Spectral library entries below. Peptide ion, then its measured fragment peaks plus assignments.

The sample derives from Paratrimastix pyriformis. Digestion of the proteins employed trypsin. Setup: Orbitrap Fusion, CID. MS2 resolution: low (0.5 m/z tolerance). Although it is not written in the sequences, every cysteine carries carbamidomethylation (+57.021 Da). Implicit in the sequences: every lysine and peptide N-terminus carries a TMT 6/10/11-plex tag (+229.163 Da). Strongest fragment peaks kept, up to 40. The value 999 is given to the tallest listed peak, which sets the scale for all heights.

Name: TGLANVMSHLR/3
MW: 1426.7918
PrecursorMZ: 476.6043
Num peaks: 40
286.88 76
288.26 64 y2
322.33 192 y5++
343.69 113 b5++
356.29 92
362.54 133
363.47 104
370.81 89
371.70 103 y6++
376.37 141
384.76 102
393.27 266 b6++
403.72 80
412.39 129
418.08 82
425.24 134 y3
428.80 152 y7++
445.01 65
453.29 185
458.44 61
464.91 205
467.59 175
470.80 999 prec-H2O+++
501.37 297 b3
512.41 868 y4
523.29 137
526.87 83
540.30 55 y10-H2O++
570.43 57
571.25 72 b9++
572.36 268 b4
589.18 62
604.45 59
627.51 72 b10++
643.30 815 y5
644.32 140 y5 13C
686.35 739 b5
687.32 134 b5 13C
742.48 105 y6
785.45 209 b6
Reliability: very strong

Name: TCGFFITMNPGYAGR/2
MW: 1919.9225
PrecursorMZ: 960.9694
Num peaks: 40
491.16 156 b2
548.12 186 b3
560.20 137
602.45 181 y6-H2O
603.38 267 y6-NH3
620.29 790 y6
667.29 332
695.19 429 b4
717.30 188 y7-NH3
734.23 238 y7
795.04 168
814.25 214
842.39 993 b5
843.73 186
865.32 354 y8
915.51 173
922.41 141
927.49 286 a6
938.98 569
939.99 138
942.93 135
946.18 127
952.05 785 prec-H2O++
966.57 268 y9
1056.58 252 b7
1079.65 398 y10
1119.64 134
1169.48 185 b8-H2O
1187.65 244 b8
1226.73 549 y11
1301.82 999 b9
1302.67 234 b9 13C
1373.72 191 y12
1430.95 356 y13
1590.86 430 y14
1669.07 152
1691.82 176
1764.78 147
1765.83 663
1766.91 254
Reliability: very strong

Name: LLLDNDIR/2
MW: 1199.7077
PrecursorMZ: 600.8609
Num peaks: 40
175.24 26 y1
230.24 24
271.31 34 y2-NH3
288.29 632 y2
289.12 22
343.30 38 b1
344.22 21
362.29 25
400.23 21
448.77 36
456.39 27 b2
471.24 32
475.28 39
484.28 49
517.28 121 y4
534.81 140
569.39 40 b3
580.34 72
583.23 20
585.20 19
586.01 33
591.99 351 prec-H2O++
627.07 27
635.33 95
663.66 121
684.46 186 b4
696.48 78
725.29 85
726.41 69
745.42 17 y6
753.89 67
782.53 22
816.34 22
839.55 56
858.38 37 y7
896.51 18 b6-NH3
913.61 999 b6
967.57 37
1026.71 29 b7
1044.69 21
Reliability: very strong

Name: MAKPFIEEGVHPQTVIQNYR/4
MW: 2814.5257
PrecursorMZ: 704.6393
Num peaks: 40
381.57 64
395.48 162 b3++
517.47 103 b5++
551.27 360
557.48 64 y14+++
559.74 348 y9++
560.43 312
566.85 173 b11+++
573.98 141 b6++
580.16 97 y4
619.57 120 y10-H2O++
628.51 87 y10++
632.68 85
638.29 186 b7++ or y16-H2O+++
639.02 126
641.90 190 b13+++
669.65 215
689.40 96
693.43 230 y5
694.38 83 y5 13C
731.72 836 b9++
746.22 74 b16+++
767.25 230
771.31 77
780.80 442 b10++
781.58 865
789.21 130
792.39 117 y6
827.36 101
835.31 110 y14++
836.03 216
849.82 999 b11++
881.66 104
887.87 471
893.49 408 y7
894.73 174
1014.54 133
1021.49 66 y8
1118.65 375 y9
1119.70 259 y9 13C
Reliability: very strong